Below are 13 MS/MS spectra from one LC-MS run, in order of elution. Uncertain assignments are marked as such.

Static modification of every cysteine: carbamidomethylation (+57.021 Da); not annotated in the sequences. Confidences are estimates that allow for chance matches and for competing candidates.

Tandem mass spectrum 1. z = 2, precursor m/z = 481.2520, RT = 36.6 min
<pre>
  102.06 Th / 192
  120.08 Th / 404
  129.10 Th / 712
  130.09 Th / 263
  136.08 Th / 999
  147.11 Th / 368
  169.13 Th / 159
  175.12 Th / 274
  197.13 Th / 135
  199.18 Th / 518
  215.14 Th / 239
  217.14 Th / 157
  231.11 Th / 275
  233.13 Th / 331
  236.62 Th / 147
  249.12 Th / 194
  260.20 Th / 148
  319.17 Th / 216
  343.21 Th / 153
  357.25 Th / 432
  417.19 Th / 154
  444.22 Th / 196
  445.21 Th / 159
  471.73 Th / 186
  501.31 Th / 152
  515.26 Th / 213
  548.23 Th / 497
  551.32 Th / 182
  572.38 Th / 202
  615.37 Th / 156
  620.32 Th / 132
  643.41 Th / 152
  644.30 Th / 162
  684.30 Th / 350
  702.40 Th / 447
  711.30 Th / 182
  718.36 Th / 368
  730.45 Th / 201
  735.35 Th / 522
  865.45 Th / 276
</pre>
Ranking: {"TTVDQIER": "uncertain"}
Annotated peaks: 102.06 is immonium E, 175.12 is y1, 417.19 is b4
Probable co-eluting peptide: MREMYSASKPLK, charge 3, m/z 480.92; its peaks: 147.11 is y1, 260.20 is y2, 357.25 is y3, 548.23 is b4, 572.38 is y5, 643.41 is y6, 711.30 is b5, 730.45 is y7

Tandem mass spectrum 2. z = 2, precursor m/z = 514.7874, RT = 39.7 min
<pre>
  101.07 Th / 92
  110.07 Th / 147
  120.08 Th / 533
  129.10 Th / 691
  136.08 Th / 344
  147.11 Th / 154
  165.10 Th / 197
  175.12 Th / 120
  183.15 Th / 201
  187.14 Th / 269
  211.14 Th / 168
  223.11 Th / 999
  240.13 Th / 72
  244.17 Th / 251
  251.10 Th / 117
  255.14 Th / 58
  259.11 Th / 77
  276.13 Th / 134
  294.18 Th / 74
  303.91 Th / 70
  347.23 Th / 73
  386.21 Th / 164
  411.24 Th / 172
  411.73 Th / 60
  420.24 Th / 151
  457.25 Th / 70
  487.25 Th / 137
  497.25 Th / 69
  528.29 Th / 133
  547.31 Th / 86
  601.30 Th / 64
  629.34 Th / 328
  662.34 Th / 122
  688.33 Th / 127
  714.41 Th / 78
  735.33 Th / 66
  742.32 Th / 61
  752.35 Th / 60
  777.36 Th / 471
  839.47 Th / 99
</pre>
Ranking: {"STPLTAAPGGR at M+1": "favoured"}
Annotated peaks: 175.12 is y1, 386.21 is y4, 411.24 is y9-18^2, 411.73 is y9-17^2, 420.24 is y9^2, 457.25 is y5, 528.29 is y6, 629.34 is y7, 839.47 is y9
Probable co-eluting peptide: SYDDAESLK, charge 2, m/z 514.23; its peaks: 147.11 is y1, 251.10 is b2, 347.23 is y3, 547.31 is y5, 662.34 is y6, 777.36 is y7

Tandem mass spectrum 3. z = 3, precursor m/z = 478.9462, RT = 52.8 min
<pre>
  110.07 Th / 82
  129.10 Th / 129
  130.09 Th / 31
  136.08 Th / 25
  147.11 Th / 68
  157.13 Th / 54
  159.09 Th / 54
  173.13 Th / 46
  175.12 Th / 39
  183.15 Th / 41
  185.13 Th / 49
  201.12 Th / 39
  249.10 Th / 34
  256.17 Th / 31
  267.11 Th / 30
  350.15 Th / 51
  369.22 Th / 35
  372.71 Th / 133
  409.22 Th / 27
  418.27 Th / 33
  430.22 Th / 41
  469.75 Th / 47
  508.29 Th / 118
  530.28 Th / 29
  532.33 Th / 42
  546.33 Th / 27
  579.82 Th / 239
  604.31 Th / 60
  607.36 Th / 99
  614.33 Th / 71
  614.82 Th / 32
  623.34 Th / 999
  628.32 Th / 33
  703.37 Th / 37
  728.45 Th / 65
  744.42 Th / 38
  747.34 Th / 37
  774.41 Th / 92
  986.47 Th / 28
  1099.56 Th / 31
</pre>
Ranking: {"EHLAQKPVFLPR": "probable"}
PTMs: none; Bond coverage: 4 of 11; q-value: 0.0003; Residues the ladder does not order: E1-H2, L3-K6, P7-V8, F9-P11
Annotated peaks: 110.07 is immonium H, 175.12 is y1, 249.10 is b2-18, 267.11 is b2, 532.33 is y4, 728.45 is y6
Probable co-eluting peptide: ALAVSDLNR, charge 2, m/z 479.77; its peaks: 185.13 is b2, 256.17 is b3, 604.31 is y5, 703.37 is y6, 774.41 is y7

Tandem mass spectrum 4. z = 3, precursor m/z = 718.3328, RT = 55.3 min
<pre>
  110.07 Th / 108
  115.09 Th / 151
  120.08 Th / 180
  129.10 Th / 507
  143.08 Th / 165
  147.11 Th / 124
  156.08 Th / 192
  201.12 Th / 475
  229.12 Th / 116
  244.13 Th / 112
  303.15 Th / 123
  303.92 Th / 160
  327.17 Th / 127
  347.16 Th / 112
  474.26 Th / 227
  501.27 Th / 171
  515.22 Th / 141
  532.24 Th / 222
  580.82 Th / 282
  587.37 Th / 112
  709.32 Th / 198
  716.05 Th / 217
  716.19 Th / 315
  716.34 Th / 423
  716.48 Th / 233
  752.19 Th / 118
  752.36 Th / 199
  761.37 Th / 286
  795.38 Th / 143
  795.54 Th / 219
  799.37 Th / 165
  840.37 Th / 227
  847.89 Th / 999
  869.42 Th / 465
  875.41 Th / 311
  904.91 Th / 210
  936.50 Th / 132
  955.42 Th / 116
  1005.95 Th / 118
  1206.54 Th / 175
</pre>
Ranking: {"AATTNPSQGEDLKMDEGNFK": "probable"}
PTMs: none; Bond coverage: 8 of 19; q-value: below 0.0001; Residues the ladder does not order: S7-K13, D15-F19
Annotated peaks: 115.09 is a2, 120.08 is immonium F, 129.10 is y1-18, 143.08 is b2, 147.11 is y1, 244.13 is b3, 327.17 is b4-18, 709.32 is y6, 799.37 is y14^2, 840.37 is y7, 847.89 is y15^2, 904.91 is y16^2, 955.42 is y17^2, 1005.95 is y18^2

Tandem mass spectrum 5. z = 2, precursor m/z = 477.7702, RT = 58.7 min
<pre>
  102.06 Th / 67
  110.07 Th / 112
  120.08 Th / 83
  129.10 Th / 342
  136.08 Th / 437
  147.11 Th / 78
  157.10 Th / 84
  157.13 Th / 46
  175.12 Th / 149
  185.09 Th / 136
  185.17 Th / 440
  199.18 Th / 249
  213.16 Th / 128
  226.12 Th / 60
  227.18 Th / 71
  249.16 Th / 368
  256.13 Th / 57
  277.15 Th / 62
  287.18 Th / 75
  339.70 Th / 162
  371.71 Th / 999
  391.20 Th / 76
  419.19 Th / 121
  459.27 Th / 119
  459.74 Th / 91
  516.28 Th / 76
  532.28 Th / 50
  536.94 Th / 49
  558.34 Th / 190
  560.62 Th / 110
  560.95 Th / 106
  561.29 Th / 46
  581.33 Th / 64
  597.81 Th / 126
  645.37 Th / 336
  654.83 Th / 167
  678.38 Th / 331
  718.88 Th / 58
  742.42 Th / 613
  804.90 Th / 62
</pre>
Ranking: {"IYPSAYIK": "secure"}
PTMs: none; Bond coverage: 4 of 7; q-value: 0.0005; Residues the ladder does not order: I1-Y2, S4-A5, Y6-I7
Annotated peaks: 129.10 is y1-18, 136.08 is immonium Y, 147.11 is y1, 249.16 is a2, 256.13 is internal PSA, 277.15 is b2, 339.70 is y6^2, 419.19 is internal YPSA, 532.28 is b5, 581.33 is y5, 678.38 is y6

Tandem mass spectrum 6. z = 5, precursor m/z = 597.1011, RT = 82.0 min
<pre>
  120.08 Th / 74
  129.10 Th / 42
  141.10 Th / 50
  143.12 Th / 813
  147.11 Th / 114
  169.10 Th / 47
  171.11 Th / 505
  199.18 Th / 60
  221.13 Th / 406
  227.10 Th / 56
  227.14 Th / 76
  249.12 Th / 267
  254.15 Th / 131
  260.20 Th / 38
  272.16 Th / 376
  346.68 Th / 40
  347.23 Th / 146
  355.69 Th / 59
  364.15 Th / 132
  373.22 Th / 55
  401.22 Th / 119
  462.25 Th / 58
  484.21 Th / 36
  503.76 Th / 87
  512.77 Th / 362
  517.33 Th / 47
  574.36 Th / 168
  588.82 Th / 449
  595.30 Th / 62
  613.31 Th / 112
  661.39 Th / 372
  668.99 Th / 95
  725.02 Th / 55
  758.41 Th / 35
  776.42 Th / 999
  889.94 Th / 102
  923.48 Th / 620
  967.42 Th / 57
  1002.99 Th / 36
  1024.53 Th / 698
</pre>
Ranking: {"FHIQSPVPAPEPGKNTGDHFVLYMGSR": "uncertain"}
Annotated peaks: 120.08 is immonium F, 346.68 is b6-18^2, 355.69 is b6^2, 595.30 is b5-18, 613.31 is b5, 668.99 is y18^3, 725.02 is y20^3, 889.94 is y16^2, 1002.99 is y18^2

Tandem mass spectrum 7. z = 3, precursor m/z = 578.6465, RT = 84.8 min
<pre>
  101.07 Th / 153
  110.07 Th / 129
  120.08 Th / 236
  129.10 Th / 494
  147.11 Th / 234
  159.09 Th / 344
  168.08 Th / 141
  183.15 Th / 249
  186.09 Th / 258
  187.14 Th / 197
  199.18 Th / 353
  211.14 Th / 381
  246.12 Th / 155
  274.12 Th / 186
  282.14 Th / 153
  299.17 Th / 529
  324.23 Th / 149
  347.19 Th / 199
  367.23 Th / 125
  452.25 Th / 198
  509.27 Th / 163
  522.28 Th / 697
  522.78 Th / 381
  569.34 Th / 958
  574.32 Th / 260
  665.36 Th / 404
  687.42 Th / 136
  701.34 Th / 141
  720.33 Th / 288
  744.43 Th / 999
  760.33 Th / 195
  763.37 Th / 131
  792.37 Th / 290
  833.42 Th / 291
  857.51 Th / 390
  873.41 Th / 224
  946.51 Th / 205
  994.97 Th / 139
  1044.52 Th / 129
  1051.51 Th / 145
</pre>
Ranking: {"IGHYVLGDTLGVGTFGK": "probable"}
PTMs: none; Bond coverage: 4 of 16; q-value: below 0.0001; Residues the ladder does not order: I1-L10, G11-V12, T14-G16
Annotated peaks: 110.07 is immonium H, 120.08 is immonium F, 129.10 is y1-18, 147.11 is y1, 452.25 is y4, 509.27 is y5, 665.36 is y7
Probable co-eluting peptide: QGLLGINIAEK, charge 2, m/z 578.34; its peaks: 186.09 is b2, 299.17 is b3, 347.19 is y3, 574.32 is y5, 744.43 is y7, 857.51 is y8

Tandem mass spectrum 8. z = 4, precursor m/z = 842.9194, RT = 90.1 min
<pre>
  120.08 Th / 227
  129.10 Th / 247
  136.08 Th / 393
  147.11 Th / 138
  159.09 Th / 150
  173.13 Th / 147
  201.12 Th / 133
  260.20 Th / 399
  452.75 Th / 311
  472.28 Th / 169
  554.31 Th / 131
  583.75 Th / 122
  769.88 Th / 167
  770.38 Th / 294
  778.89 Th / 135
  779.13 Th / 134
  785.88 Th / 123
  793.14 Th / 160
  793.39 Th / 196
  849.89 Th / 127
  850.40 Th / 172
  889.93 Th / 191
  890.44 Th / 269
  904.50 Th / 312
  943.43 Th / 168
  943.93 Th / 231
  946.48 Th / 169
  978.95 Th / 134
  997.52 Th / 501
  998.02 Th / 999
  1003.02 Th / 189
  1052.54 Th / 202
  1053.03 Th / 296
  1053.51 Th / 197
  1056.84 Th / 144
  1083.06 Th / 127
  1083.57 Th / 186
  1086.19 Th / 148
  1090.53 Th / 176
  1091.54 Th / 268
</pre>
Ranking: {"LSGPNNEAMDHVVILYSADKIHDDVYPDLK": "probable"}
PTMs: none; Bond coverage: 8 of 29; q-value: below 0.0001; Residues the ladder does not order: L1-S2, G3-H11, Y16-Y26, P27-D28
Annotated peaks: 129.10 is y1-18, 136.08 is immonium Y, 147.11 is y1, 173.13 is a2, 201.12 is b2, 260.20 is y2, 472.28 is y4, 583.75 is b11^2, 889.93 is y15^2, 890.44 is y15^2 iso1, 946.48 is y16^2, 1003.02 is y17^2, 1056.84 is y28^3

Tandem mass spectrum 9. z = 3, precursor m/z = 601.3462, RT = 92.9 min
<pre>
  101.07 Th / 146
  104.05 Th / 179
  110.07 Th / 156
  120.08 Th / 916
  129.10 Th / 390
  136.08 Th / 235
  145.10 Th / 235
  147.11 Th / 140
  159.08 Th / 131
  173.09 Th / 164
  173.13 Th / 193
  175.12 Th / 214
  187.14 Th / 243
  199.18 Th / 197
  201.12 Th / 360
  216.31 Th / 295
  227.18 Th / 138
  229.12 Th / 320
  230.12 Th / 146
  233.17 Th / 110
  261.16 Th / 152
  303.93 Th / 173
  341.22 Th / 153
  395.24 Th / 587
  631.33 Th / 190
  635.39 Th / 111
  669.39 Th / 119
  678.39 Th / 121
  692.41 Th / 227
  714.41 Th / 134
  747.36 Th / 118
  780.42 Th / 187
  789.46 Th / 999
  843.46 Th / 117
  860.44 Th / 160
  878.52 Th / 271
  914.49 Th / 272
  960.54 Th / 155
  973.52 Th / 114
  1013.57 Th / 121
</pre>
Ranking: {"KANELLSTGVPGSFLIR": "probable"}
PTMs: none; Bond coverage: 6 of 16; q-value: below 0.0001; Residues the ladder does not order: K1-L6, S7-G9, S13-I16
Annotated peaks: 120.08 is immonium F, 175.12 is y1, 395.24 is y7^2, 635.39 is y5, 669.39 is b6, 692.41 is y6, 789.46 is y7, 914.49 is b9, 1013.57 is b10

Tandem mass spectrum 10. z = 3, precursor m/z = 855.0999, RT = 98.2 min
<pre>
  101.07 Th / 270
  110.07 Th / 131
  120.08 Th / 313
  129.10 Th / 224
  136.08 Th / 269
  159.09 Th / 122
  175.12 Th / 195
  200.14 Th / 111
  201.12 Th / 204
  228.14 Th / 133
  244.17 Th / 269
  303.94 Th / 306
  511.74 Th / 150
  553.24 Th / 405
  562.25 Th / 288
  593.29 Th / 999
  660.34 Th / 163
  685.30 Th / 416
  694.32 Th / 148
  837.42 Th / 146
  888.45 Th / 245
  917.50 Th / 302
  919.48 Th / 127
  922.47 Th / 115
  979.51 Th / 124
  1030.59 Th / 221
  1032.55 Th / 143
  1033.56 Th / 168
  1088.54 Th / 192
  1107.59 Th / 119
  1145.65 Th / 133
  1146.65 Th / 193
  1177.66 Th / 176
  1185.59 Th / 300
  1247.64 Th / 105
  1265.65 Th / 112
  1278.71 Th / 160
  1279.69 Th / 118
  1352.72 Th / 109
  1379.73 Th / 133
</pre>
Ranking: {"ELDLSHNLLTELPPCAGPSGSSLR": "uncertain"}
Annotated peaks: 110.07 is immonium H, 175.12 is y1, 593.29 is y12^2, 922.47 is b8, 979.51 is b18^2, 1088.54 is y11, 1185.59 is y12, 1247.64 is b11-18, 1265.65 is b11

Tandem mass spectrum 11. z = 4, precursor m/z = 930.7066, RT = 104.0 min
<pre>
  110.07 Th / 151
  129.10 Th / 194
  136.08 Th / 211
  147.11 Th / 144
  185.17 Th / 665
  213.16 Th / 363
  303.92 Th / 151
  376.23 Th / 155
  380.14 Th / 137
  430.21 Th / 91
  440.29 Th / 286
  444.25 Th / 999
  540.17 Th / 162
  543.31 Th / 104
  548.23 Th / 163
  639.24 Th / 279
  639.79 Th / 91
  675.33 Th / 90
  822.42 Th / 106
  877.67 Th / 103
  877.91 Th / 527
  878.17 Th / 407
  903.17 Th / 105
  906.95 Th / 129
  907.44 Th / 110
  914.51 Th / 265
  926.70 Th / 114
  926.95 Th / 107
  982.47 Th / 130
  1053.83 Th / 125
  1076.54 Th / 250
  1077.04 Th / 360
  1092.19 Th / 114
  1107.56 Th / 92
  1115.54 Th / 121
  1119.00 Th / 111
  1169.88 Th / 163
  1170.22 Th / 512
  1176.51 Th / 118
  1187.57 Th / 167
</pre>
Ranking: {"LVYADTIKDLLTHCVIQDDLDKDCSNMVPAEK": "probable"}
PTMs: only the fixed ones; Bond coverage: 9 of 31; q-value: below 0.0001; Residues the ladder does not order: L1-V2, A4-H13, V15-D19, L20-D21, K22-M27, P29-E31
Annotated peaks: 110.07 is immonium H, 129.10 is y1-18, 136.08 is immonium Y, 147.11 is y1, 185.17 is a2, 213.16 is b2, 376.23 is b3, 444.25 is y4, 543.31 is y5, 639.79 is y11^2, 822.42 is b14^2, 1107.56 is b19^2, 1115.54 is y29^3, 1119.00 is y19^2, 1169.88 is y30^3, 1170.22 is y30^3 iso1

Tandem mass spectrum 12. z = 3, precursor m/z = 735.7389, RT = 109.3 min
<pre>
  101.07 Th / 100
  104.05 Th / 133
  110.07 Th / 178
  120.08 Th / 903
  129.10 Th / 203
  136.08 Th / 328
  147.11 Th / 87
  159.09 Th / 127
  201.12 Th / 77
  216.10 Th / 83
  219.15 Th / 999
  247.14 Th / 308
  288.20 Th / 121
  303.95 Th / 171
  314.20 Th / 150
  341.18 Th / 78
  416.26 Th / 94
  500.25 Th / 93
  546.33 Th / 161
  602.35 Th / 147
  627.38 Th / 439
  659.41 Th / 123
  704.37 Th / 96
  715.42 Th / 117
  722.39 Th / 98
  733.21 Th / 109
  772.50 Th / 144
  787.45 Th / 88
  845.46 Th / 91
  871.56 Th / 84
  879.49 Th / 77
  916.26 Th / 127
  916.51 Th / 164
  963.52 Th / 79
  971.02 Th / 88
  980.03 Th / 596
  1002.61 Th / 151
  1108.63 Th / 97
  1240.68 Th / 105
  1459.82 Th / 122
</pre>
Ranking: {"FVGGSGQISEQIMVLLGDKVK": "probable"}
PTMs: none; Bond coverage: 9 of 20; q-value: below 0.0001; Residues the ladder does not order: F1-V2, G3-S5, G6-I8, S9-I12, G17-V20
Annotated peaks: 101.07 is immonium Q, 104.05 is immonium M, 120.08 is immonium F, 129.10 is y1-18, 147.11 is y1, 201.12 is internal IS, 219.15 is a2, 247.14 is b2, 546.33 is y5, 659.41 is y6, 772.50 is y7, 871.56 is y8, 879.49 is y16^2, 971.02 is y19-18^2, 980.03 is y19^2, 1002.61 is y9, 1459.82 is y13

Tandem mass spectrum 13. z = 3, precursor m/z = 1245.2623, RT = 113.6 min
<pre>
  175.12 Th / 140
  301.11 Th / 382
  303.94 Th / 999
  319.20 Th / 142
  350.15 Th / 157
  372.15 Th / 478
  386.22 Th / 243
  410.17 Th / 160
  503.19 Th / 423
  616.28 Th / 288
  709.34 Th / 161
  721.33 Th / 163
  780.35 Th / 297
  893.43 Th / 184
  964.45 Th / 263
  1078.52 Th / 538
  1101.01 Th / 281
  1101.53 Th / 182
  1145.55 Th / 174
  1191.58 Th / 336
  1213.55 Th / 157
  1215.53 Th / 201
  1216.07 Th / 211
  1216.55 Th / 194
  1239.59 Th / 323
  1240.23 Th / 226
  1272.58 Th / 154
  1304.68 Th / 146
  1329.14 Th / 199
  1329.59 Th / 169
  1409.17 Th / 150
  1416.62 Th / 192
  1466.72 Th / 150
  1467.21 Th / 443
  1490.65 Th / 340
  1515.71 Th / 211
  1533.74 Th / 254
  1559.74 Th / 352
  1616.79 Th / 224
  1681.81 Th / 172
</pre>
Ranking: {"DGQAMLWDLNEGKHLYTLDGGDIINALCFSPNR": "probable"}
PTMs: only the fixed ones; Bond coverage: 14 of 32; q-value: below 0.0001; Residues the ladder does not order: D1-Q3, D8-D19, G20-D22, C28-S30, P31-N32
Annotated peaks: 175.12 is y1, 301.11 is b3, 372.15 is b4, 386.22 is y3, 503.19 is b5, 616.28 is b6, 721.33 is b13-17^2, 780.35 is y6, 893.43 is y7, 964.45 is y8, 1078.52 is y9, 1101.01 is b19^2, 1191.58 is y10, 1215.53 is b22^2, 1239.59 is prec-17^3, 1304.68 is y11, 1466.72 is y26^2, 1515.71 is y14-18, 1533.74 is y14, 1559.74 is y27^2, 1681.81 is y29^2

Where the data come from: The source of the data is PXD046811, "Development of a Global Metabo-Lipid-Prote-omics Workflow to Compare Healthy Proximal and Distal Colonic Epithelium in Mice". Taxonomy: Mus musculus. Experimental condition: genotype: wild type; health: healthy. Digested with trypsin. Acquisition details: instrument Q Exactive HF-X, fragmentation HCD.